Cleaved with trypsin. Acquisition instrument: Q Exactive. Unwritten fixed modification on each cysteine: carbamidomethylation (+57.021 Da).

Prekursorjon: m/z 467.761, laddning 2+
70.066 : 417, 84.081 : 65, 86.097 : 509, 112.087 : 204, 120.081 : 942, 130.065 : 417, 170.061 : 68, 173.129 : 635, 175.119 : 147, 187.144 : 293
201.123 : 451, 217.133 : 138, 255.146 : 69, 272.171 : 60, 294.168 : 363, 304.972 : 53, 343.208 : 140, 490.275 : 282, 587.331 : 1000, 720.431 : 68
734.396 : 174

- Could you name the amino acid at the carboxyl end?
  Arginine, R.

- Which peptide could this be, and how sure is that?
  SLFPFAPR
Assignment confidence: 99%

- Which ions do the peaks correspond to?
  587.331 (y5); 120.081 (imm F); 173.129 (a2); 86.097 (imm L/I); 201.123 (b2); 70.066 (imm P); 294.168 (y5^2); 490.275 (y4); 112.087 (imm R-NH3); 734.396 (y6); 175.119 (y1); 343.208 (y3); 255.146 (y2-NH3); 272.171 (y2)

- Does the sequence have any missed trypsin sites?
  None present.

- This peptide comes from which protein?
  Nibrin (DPMN_178000, A0A9D4IIA2), residues 541 to 548; the same sequence is also encoded elsewhere (other genes: 1).